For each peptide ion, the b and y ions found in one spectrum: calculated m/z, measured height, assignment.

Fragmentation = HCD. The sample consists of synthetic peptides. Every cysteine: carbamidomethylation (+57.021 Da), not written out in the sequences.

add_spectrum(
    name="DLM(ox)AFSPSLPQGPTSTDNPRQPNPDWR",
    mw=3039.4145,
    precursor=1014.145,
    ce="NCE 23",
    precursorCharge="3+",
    mz=np.array([175.119, 229.118, 361.198, 376.154, 447.191, 583.297, 594.259, 640.318, 681.291, 784.374, 791.871, 890.922, 919.432, 978.460, 983.462, 1031.988, 1088.530, 1132.046, 1180.573, 1224.089, 1279.629, 1297.623, 1333.141]),
    rel_int=np.array([2, 2, 23, 31, 37, 3, 26, 3, 26, 2, 1, 4, 8, 9, 2, 77, 4, 4, 100, 75, 6, 24, 18]),
    assignment=["y1", "b2", "y2", "b3", "b4", "y9++", "b5", "y10++", "b6", "y6", "y13++", "y15++", "y16++", "b9", "y17++", "y18++", "y19++", "y20++", "y21++", "y22++", "y10", "y23++", "y24++"]
)

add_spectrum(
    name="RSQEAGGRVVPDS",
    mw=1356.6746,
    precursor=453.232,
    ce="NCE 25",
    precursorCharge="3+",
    mz=np.array([106.050, 251.124, 318.130, 372.199, 421.715, 429.227, 471.249, 501.242, 520.783, 572.279, 626.823, 786.410]),
    rel_int=np.array([35, 2, 22, 6, 4, 4, 12, 12, 100, 13, 88, 6]),
    assignment=["y1", "b4++", "y3", "b3", "b8++", "y9++", "b9++", "b4", "b10++", "b5", "b12++", "y8"]
)

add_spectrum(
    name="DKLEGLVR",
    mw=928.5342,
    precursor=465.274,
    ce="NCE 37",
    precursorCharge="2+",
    mz=np.array([175.119, 244.129, 274.187, 357.213, 387.271, 407.761, 444.293, 486.256, 543.277, 573.336, 656.361, 686.420, 814.515]),
    rel_int=np.array([43, 22, 5, 13, 3, 5, 63, 1, 1, 91, 1, 100, 1]),
    assignment=["y1", "b2", "y2", "b3", "y3", "y7++", "y4", "b4", "b5", "y5", "b6", "y6", "y7"]
)

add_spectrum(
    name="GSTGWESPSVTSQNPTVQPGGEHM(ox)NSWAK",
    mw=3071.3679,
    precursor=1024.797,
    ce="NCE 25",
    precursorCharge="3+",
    mz=np.array([145.061, 147.113, 218.150, 246.108, 303.130, 404.229, 445.203, 489.209, 491.261, 605.304, 615.272, 618.252, 679.301, 705.284, 728.836, 752.340, 779.359, 802.337, 827.886, 884.907, 889.398, 948.937, 988.437, 992.453, 1042.976, 1075.463, 1089.485, 1092.511, 1132.484, 1136.027, 1176.517, 1184.553, 1228.069, 1229.537, 1292.590, 1304.575, 1357.595, 1385.630, 1414.141, 1418.618, 1456.664, 1654.764, 1715.787, 1768.807]),
    rel_int=np.array([1, 4, 4, 1, 8, 3, 4, 25, 3, 3, 64, 25, 17, 34, 5, 5, 3, 5, 34, 13, 8, 4, 11, 16, 31, 2, 4, 6, 5, 7, 11, 100, 77, 79, 42, 5, 17, 7, 3, 9, 4, 10, 3, 2]),
    assignment=["b2", "y1", "y2", "b3", "b4", "y3", "y7++", "b5", "y4", "y5", "y11++", "b6", "y12++", "b7", "y13++", "y6", "y14++", "b8", "y15++", "y16++", "y7", "y17++", "b10", "y18++", "y19++", "y9", "b11", "y20++", "y10", "y21++", "b12", "y22++", "y23++", "y11", "y24++", "b13", "y12", "y25++", "y26++", "b14", "y13", "y15", "b17", "y16"]
)

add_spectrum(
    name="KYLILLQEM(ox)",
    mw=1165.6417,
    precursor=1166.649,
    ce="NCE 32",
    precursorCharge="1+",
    mz=np.array([166.053, 295.096, 405.250, 423.154, 518.334, 536.238, 631.418, 649.323, 744.502, 872.560, 1001.603]),
    rel_int=np.array([11, 18, 34, 12, 79, 13, 100, 12, 85, 38, 25]),
    assignment=["y1", "y2", "b3", "y3", "b4", "y4", "b5", "y5", "b6", "b7", "b8"]
)

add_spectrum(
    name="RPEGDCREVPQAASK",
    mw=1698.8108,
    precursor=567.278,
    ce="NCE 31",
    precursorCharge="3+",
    mz=np.array([147.113, 234.145, 305.182, 550.251, 555.252, 573.290, 601.330, 662.807, 698.325, 733.844, 772.362, 777.360]),
    rel_int=np.array([14, 17, 7, 17, 73, 100, 7, 17, 12, 42, 12, 10]),
    assignment=["y1", "y2", "y3", "b9++", "b5", "y10++", "y6", "b11++", "b12++", "b13++", "y14++", "b14++"]
)

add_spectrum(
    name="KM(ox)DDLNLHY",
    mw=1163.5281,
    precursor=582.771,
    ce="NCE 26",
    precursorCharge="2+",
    mz=np.array([182.081, 276.138, 310.141, 319.140, 367.163, 391.165, 423.705, 432.224, 492.234, 506.192, 518.724, 546.267, 619.276, 659.351, 733.319, 774.378, 846.403, 889.405, 983.461, 1036.440]),
    rel_int=np.array([6, 6, 1, 56, 2, 4, 1, 7, 100, 9, 6, 7, 4, 10, 9, 6, 47, 16, 2, 24]),
    assignment=["y1", "b2", "b5++", "y2", "b6++", "b3", "b7++", "y3", "b8++", "b4", "y8++", "y4", "b5", "y5", "b6", "y6", "b7", "y7", "b8", "y8"]
)

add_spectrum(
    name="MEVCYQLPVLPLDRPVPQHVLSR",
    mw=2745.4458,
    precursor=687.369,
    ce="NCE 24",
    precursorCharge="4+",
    mz=np.array([175.119, 261.090, 360.159, 375.235, 396.904, 418.741, 505.291, 520.189, 542.986, 594.852, 608.360, 611.362, 646.055, 683.253, 688.741, 708.907, 743.095, 757.434, 796.439, 811.311, 813.976, 829.462, 836.474, 863.510, 872.476, 912.036, 924.395, 968.578, 1032.595, 1032.607, 1114.139, 1120.517, 1233.601]),
    rel_int=np.array([3, 32, 13, 1, 3, 2, 17, 9, 6, 3, 60, 2, 17, 7, 3, 3, 9, 83, 11, 16, 22, 8, 1, 7, 1, 100, 12, 12, 5, 5, 6, 6, 1]),
    assignment=["y1", "b2", "b3", "y3", "y10+++", "y7++", "y13+++", "b4", "y14+++", "y10++", "y16+++", "y5", "y17+++", "b5", "y18+++", "y12++", "y19+++", "y13++", "y20+++", "b6", "y14++", "y21+++", "y7", "y15++", "y22+++", "y16++", "b7", "y17++", "y9", "y18++", "y19++", "b9", "b10"]
)

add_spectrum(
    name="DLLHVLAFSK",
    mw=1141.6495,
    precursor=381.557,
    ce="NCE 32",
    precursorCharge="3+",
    mz=np.array([147.113, 229.118, 234.145, 401.235, 452.250, 457.777, 479.261, 565.334, 578.330, 664.403, 801.462]),
    rel_int=np.array([66, 8, 100, 68, 42, 7, 15, 37, 8, 48, 5]),
    assignment=["y1", "b2", "y2", "y7++", "y4", "y8++", "b4", "y5", "b5", "y6", "y7"]
)

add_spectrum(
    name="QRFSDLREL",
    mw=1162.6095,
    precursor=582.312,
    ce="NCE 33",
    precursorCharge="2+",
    mz=np.array([132.102, 261.145, 285.167, 317.651, 417.246, 432.235, 440.232, 452.243, 516.765, 518.283, 519.267, 530.330, 634.294, 645.357, 732.389, 747.378, 879.457]),
    rel_int=np.array([3, 1, 6, 1, 20, 1, 1, 11, 13, 3, 2, 100, 97, 4, 8, 5, 17]),
    assignment=["y1", "y2", "b2", "b5++", "y3", "b3", "y7++", "b7++", "b8++", "y8++", "b4", "y4", "b5", "y5", "y6", "b6", "y7"]
)

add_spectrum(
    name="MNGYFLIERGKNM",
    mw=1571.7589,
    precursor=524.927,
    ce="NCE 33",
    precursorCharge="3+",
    mz=np.array([150.058, 264.101, 424.226, 449.218, 480.768, 554.303, 605.319, 635.834, 664.345, 734.361, 847.445, 960.530, 1107.598]),
    rel_int=np.array([51, 24, 22, 5, 26, 68, 17, 23, 32, 71, 100, 96, 43]),
    assignment=["y1", "y2", "y7++", "y4", "y8++", "y9++", "y5", "y10++", "y11++", "y6", "y7", "y8", "y9"]
)

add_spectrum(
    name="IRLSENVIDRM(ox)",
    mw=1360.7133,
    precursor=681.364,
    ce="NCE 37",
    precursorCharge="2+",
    mz=np.array([166.053, 270.192, 322.154, 383.277, 406.735, 550.265, 598.841, 599.351, 713.394, 812.462, 925.547, 979.451, 1040.573, 1092.535]),
    rel_int=np.array([30, 22, 20, 6, 5, 6, 36, 34, 44, 51, 25, 5, 100, 11]),
    assignment=["y1", "b2", "y2", "b3", "b7++", "y4", "b10++", "b5", "b6", "b7", "b8", "y8", "b9", "y9"]
)